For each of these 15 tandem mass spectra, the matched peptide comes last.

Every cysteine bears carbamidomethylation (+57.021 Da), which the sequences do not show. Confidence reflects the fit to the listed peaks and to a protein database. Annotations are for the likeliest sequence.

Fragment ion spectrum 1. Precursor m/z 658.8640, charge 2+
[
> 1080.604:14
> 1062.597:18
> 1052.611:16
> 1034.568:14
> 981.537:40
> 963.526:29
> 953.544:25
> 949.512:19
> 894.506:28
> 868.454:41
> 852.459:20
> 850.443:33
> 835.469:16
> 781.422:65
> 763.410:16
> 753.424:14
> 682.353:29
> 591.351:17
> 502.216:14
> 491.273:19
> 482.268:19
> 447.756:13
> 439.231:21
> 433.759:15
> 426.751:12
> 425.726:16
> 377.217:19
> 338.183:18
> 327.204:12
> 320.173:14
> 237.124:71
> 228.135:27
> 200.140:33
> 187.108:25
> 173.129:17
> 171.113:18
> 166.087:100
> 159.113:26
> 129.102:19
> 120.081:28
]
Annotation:
* 120.081 = F immonium
* 159.113 = int. SV-CO
* 166.087 = y1
* 171.113 = int. VA
* 173.129 = a2
* 187.108 = int. SV
* 237.124 = y2
* 320.173 = b3-H2O
* 338.183 = b3
* 439.231 = b4
* 447.756 = b8^2+
* 482.268 = b9-H2O^2+
* 491.273 = b9^2+
* 682.353 = b6
* 753.424 = a7
* 763.410 = b7-H2O
* 781.422 = b7
* 894.506 = b8
* 953.544 = a9
* 963.526 = b9-H2O
* 981.537 = b9
* 1052.611 = a10
* 1062.597 = b10-H2O
* 1080.604 = b10
Hits:
1. ISHTKDVLSVAF (high)

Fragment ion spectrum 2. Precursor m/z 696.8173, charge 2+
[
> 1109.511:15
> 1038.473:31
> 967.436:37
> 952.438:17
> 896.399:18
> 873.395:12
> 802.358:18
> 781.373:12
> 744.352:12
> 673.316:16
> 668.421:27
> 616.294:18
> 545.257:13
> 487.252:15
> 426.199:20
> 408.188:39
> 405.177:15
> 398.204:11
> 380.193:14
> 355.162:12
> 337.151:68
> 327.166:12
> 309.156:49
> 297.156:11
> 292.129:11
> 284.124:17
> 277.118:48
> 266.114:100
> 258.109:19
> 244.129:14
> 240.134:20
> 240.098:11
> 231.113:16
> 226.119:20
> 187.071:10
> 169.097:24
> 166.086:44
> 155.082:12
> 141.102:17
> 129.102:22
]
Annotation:
* 141.102 = int. PA-CO
* 155.082 = int. GP
* 166.086 = y1
* 169.097 = int. PA
* 187.071 = b2
* 226.119 = int. GPA
* 240.098 = int. EQ-H2O
* 240.134 = int. PAA
* 244.129 = int. DK
* 258.109 = int. EQ
* 266.114 = b3-H2O
* 277.118 = y2-H2O
* 284.124 = b3
* 297.156 = int. GPAA
* 327.166 = a4
* 337.151 = b4-H2O
* 355.162 = b4
* 398.204 = a5
* 405.177 = y3-H2O
* 408.188 = b5-H2O
* 426.199 = b5
* 487.252 = int. KTEQ
* 781.373 = y6
* 896.399 = y7
* 952.438 = b10-H2O
* 967.436 = y8
* 1038.473 = y9
* 1109.511 = y10
Hits:
1. EGPAAADKTEQEF (high)

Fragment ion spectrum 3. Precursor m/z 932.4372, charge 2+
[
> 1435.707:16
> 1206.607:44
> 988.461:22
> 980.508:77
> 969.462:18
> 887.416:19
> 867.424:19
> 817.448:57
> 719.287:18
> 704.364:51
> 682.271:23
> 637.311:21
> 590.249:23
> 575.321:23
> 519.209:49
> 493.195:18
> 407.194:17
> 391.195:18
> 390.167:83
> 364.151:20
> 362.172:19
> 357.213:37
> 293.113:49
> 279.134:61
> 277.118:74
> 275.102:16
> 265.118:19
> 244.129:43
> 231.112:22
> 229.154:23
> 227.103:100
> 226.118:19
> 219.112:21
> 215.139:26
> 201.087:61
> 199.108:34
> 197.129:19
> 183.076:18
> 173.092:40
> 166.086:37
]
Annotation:
* 166.086 = y1
* 173.092 = int. AE-CO
* 183.076 = int. AE-H2O
* 201.087 = int. AE
* 219.112 = int. FA
* 226.118 = b2-H2O
* 227.103 = b2-NH3
* 244.129 = b2
* 265.118 = int. EY-CO
* 275.102 = int. EY-H2O
* 277.118 = y2-H2O
* 293.113 = int. EY
* 357.213 = b3
* 364.151 = int. YEA
* 390.167 = int. YPE
* 493.195 = int. EYEA
* 519.209 = int. PEYE
* 575.321 = b5
* 590.249 = int. PEYEA
* 704.364 = b6
* 719.287 = int. PEYEAE
* 817.448 = b7
* 980.508 = b8
* 1206.607 = b10
Hits:
1. KDIFAEIYPEYEAEF (high)

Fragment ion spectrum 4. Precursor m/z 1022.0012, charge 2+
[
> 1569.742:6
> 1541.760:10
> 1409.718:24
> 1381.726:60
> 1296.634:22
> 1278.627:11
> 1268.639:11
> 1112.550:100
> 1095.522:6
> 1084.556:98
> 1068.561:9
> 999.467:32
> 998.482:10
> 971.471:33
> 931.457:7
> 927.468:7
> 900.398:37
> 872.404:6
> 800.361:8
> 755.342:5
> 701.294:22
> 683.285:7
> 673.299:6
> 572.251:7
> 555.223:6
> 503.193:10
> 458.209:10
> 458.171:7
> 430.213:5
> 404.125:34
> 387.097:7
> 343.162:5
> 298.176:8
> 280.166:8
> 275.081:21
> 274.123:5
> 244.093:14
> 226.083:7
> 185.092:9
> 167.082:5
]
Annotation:
* 280.166 = int. LPS-H2O
* 298.176 = int. LPS
* 343.162 = int. NEV
* 404.125 = int. CNE
* 458.209 = int. PSIC
* 503.193 = int. CNEV
* 572.251 = int. PSICN
* 701.294 = int. PSICNE
* 872.404 = a7
* 900.398 = b7
* 931.457 = y8
* 971.471 = a8
* 999.467 = b8
* 1084.556 = a9
* 1095.522 = b9-NH3
* 1112.550 = b9
* 1268.639 = a11
* 1278.627 = b11-H2O
* 1296.634 = b11
* 1381.726 = a12
* 1409.718 = b12
* 1541.760 = a13
* 1569.742 = b13
Hits:
1. GQNWEERVLPSICNEVL (fairly high)

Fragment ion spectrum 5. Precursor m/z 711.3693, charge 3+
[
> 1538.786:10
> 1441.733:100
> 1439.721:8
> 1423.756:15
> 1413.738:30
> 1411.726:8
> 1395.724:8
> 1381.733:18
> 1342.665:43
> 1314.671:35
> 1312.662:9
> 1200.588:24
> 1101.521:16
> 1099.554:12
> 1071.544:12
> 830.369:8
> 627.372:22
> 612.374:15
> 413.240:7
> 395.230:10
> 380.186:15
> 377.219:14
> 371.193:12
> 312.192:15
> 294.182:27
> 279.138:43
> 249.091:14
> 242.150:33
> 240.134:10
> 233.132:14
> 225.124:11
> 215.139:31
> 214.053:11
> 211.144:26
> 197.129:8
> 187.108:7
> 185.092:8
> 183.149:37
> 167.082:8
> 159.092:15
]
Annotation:
* 159.092 = W immonium
* 183.149 = int. PI-CO
* 197.129 = int. VP
* 211.144 = int. PI
* 215.139 = y2-CH4SO
* 225.124 = b2-NH3
* 242.150 = b2
* 249.091 = int. TM[Oxidation]
* 279.138 = y2
* 294.182 = int. PIT-H2O
* 312.192 = int. PIT
* 371.193 = b3
* 380.186 = y3
* 413.240 = int. PITT
* 612.374 = b5
* 627.372 = y6-CH4SO
* 1099.554 = b9
* 1314.671 = a11
* 1342.665 = b11
* 1413.738 = a12
* 1441.733 = b12
* 1538.786 = b13
Hits:
1. LQEKLKEDDGWVPITTM[Oxidation]L (high)

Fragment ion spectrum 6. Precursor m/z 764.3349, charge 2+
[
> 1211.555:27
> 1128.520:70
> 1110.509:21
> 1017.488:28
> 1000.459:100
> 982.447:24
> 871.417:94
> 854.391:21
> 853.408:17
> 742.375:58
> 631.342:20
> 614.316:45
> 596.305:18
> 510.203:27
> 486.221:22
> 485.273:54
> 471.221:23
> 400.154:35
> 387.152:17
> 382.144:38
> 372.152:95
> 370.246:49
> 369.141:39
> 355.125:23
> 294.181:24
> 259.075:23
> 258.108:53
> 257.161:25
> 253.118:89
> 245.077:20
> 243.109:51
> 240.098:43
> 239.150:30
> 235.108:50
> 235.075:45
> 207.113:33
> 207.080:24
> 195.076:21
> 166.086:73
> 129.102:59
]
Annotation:
* 166.086 = y1
* 207.080 = int. M[Oxidation]S-CO
* 235.075 = int. M[Oxidation]S
* 235.108 = y2-H2O
* 239.150 = b2-H2O
* 240.098 = int. EQ-H2O
* 245.077 = int. DE
* 253.118 = y2
* 257.161 = b2
* 258.108 = int. EQ
* 369.141 = int. EQE-H2O
* 370.246 = b3
* 382.144 = y3-H2O
* 387.152 = int. EQE
* 400.154 = y3
* 485.273 = b4
* 486.221 = int. QLDE
* 510.203 = y4-H2O
* 596.305 = b5-H2O
* 614.316 = b5
* 742.375 = b6
* 853.408 = b7-H2O
* 854.391 = b7-NH3
* 871.417 = b7
* 982.447 = b8-H2O
* 1000.459 = b8
* 1110.509 = b9-H2O
* 1128.520 = b9
* 1211.555 = b10-CH4SO
Hits:
1. KQLDEQEEQM[Oxidation]SF (high)

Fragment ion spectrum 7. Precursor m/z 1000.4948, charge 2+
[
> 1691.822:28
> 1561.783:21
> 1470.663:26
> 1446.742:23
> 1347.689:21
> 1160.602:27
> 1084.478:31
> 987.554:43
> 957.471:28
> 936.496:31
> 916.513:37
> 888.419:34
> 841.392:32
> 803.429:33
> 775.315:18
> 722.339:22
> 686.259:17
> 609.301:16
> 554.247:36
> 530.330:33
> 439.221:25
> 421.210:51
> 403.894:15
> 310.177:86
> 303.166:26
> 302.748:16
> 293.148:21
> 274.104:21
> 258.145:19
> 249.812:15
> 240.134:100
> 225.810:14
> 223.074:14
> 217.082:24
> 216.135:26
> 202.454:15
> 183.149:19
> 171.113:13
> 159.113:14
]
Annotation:
* 216.135 = int. SK
* 217.082 = int. SE
* 240.134 = int. EK-H2O
* 258.145 = int. EK
* 274.104 = int. GSE
* 293.148 = y2-NH3
* 303.166 = int. SSK
* 310.177 = y2
* 421.210 = y3-H2O
* 439.221 = y3
* 530.330 = b5
* 554.247 = y4
* 722.339 = y6-H2O
* 803.429 = b8
* 841.392 = y7
* 916.513 = b9
* 987.554 = b10
* 1084.478 = y10
* 1347.689 = b14
* 1446.742 = b15
* 1470.663 = y14
* 1561.783 = b16
Hits:
1. KVSSKGSEIAGDTSVDEKY (high)

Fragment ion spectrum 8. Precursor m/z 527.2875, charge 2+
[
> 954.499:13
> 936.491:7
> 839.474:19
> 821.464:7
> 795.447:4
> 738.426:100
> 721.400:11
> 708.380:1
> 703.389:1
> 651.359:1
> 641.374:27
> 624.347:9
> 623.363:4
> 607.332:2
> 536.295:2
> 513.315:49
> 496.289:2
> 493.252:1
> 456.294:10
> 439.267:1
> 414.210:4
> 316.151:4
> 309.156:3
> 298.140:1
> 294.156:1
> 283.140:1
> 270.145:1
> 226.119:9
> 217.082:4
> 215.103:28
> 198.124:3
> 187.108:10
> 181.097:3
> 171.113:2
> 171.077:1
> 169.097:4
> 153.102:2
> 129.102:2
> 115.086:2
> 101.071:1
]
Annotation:
* 101.071 = Q immonium
* 187.108 = a2
* 198.124 = int. PQ-CO
* 215.103 = b2
* 217.082 = int. DT
* 226.119 = int. PQ
* 283.140 = int. PQG
* 298.140 = b3-H2O
* 316.151 = b3
* 439.267 = y4-NH3
* 456.294 = y4
* 496.289 = y5-NH3
* 513.315 = y5
* 536.295 = int. PQGPR
* 607.332 = int. PQGPRA
* 624.347 = y6-NH3
* 641.374 = y6
* 721.400 = y7-NH3
* 738.426 = y7
* 821.464 = y8-H2O
* 839.474 = y8
* 936.491 = y9-H2O
* 954.499 = y9
Hits:
1. VDTPQGPRAL (high)

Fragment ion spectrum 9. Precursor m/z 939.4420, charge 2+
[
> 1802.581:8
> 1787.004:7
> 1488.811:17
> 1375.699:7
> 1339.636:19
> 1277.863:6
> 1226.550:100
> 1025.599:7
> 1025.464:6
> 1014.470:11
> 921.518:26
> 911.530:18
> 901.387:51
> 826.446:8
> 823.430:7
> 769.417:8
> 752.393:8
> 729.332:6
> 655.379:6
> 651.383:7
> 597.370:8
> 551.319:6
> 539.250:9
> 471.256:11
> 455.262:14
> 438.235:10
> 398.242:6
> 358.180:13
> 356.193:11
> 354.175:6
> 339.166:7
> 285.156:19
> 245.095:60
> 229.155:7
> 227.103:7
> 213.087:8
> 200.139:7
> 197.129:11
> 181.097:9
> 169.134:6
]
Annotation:
* 358.180 = int. LPM[Oxidation]
* 539.250 = y4
* 729.332 = b6
* 901.387 = b8
* 1014.470 = b9
* 1226.550 = b11
* 1339.636 = b12
Hits:
1. SPCEVRGDIPDLPM[Oxidation]LY (fairly high)

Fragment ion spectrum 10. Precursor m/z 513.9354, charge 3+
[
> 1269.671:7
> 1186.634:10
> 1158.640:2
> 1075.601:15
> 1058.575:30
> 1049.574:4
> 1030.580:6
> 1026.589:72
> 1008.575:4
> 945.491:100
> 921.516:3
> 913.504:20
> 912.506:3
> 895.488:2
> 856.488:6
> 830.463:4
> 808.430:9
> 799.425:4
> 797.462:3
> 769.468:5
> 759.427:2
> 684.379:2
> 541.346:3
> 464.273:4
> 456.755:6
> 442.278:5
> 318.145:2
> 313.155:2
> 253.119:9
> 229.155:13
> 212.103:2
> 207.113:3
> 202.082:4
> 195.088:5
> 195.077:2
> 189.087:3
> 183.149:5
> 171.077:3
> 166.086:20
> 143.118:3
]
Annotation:
* 166.086 = y1
* 171.077 = int. TS-H2O
* 189.087 = int. TS
* 195.088 = b2
* 253.119 = y2
* 464.273 = b4
* 759.427 = b7
* 830.463 = b8
* 945.491 = b9
* 1030.580 = a10
* 1058.575 = b10
* 1158.640 = a11
* 1186.634 = b11
* 1269.671 = b12-H2O
Hits:
1. HGLRPPTADLQTSF (high)

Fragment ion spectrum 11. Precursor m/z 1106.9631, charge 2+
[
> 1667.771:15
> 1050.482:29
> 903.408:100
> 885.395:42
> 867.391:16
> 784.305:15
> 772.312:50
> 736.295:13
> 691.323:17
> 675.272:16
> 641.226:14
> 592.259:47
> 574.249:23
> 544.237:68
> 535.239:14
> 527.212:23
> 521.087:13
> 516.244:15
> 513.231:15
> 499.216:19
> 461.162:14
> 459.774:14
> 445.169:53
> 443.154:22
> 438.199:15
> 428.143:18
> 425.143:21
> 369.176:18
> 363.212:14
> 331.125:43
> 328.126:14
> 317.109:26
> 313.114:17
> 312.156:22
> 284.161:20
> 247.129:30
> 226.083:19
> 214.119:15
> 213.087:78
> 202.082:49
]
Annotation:
* 202.082 = b2
* 213.087 = int. PD
* 214.119 = int. NV
* 247.129 = y2
* 312.156 = int. PDV
* 313.114 = b3-H2O
* 317.109 = int. GGSD
* 331.125 = b3
* 369.176 = int. PDVG
* 428.143 = b4-NH3
* 445.169 = b4
* 513.231 = int. PDVGSG
* 516.244 = a5
* 527.212 = b5-NH3
* 535.239 = y6
* 544.237 = b5
* 574.249 = y7-H2O
* 592.259 = y7
* 675.272 = b6
* 691.323 = y8
* 885.395 = y10-H2O
* 903.408 = y10
* 1050.482 = y11
Hits:
1. NSENVMTEEEFPDVGSGGSDL (high)

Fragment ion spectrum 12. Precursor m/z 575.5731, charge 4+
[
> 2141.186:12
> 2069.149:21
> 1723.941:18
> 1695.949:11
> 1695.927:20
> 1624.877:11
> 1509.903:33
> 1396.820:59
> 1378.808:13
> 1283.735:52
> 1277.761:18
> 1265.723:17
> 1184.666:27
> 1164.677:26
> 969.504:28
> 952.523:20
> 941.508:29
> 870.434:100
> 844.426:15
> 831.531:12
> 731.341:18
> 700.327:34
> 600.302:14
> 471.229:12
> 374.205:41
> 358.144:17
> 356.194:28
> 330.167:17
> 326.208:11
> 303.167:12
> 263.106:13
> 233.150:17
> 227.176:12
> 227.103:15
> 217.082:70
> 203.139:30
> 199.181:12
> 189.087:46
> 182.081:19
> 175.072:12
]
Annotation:
* 175.072 = b2
* 203.139 = y2
* 303.167 = b3
* 356.194 = b4-H2O
* 374.205 = b4
* 600.302 = b6
* 731.341 = b7
* 844.426 = b8
Hits:
1. SSKAPEMIKIEKVGEKQNVAL (fairly high)

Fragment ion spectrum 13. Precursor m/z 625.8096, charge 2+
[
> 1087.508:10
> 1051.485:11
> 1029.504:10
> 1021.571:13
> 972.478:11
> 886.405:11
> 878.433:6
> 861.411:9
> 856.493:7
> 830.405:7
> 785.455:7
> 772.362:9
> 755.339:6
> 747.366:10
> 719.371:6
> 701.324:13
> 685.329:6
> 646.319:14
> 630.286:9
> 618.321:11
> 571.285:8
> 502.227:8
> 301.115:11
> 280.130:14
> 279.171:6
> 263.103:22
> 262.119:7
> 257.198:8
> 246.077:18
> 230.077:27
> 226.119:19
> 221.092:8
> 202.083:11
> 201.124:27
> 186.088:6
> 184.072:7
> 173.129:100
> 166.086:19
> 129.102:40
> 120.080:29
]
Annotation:
* 262.119 = y2
* 618.321 = a6
* 646.319 = b6
* 719.371 = a7
* 747.366 = b7
* 861.411 = b8
* 878.433 = y8
* 972.478 = b9-NH3
* 1029.504 = b10-NH3
Hits:
1. RTDSSVTNKGW (fairly high)

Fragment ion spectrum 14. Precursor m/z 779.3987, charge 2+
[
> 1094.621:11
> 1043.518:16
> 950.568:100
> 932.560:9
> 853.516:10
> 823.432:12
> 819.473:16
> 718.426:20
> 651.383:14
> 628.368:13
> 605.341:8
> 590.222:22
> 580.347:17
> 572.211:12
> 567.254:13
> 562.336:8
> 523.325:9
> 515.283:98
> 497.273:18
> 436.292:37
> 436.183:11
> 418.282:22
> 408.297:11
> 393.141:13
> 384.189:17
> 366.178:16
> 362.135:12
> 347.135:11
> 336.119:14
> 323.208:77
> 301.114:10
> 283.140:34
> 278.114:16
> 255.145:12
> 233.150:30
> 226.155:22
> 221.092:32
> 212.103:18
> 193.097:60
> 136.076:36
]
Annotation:
* 136.076 = Y immonium
* 193.097 = a2
* 212.103 = int. PGG
* 221.092 = b2
* 226.155 = int. PK
* 233.150 = y2
* 278.114 = b3
* 283.140 = int. PGGA
* 301.114 = int. GDAG
* 323.208 = int. PPK
* 336.119 = int. YGD
* 384.189 = int. PGGAT
* 393.141 = b4
* 436.292 = int. PPKI
* 497.273 = y6-H2O
* 515.283 = y6
* 590.222 = b7-H2O
* 628.368 = y7
* 853.516 = y9
* 932.560 = y10-H2O
* 950.568 = y10
* 1043.518 = b11
* 1094.621 = y12
Hits:
1. GYGDAGSPPKIPGGATL (high)

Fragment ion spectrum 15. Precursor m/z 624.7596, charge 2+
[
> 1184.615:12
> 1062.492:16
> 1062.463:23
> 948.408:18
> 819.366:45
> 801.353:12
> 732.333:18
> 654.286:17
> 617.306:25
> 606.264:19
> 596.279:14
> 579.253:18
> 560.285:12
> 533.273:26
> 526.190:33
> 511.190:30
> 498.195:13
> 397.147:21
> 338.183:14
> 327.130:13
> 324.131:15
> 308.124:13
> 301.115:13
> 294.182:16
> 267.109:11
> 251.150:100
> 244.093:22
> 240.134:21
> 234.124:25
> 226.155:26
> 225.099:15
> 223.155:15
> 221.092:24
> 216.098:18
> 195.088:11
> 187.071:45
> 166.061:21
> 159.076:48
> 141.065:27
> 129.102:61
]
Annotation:
* 159.076 = a2
* 187.071 = b2
* 294.182 = y2
* 301.115 = b3
* 324.131 = int. GHE
* 397.147 = int. SDGH
* 560.285 = y4
* 617.306 = y5
* 732.333 = y6
* 801.353 = y7-H2O
* 819.366 = y7
* 948.408 = y8
Hits:
1. GENESDGHEKF (high)

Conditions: The sample was prepared from Caenorhabditis elegans. Protease for the digest: chymotrypsin.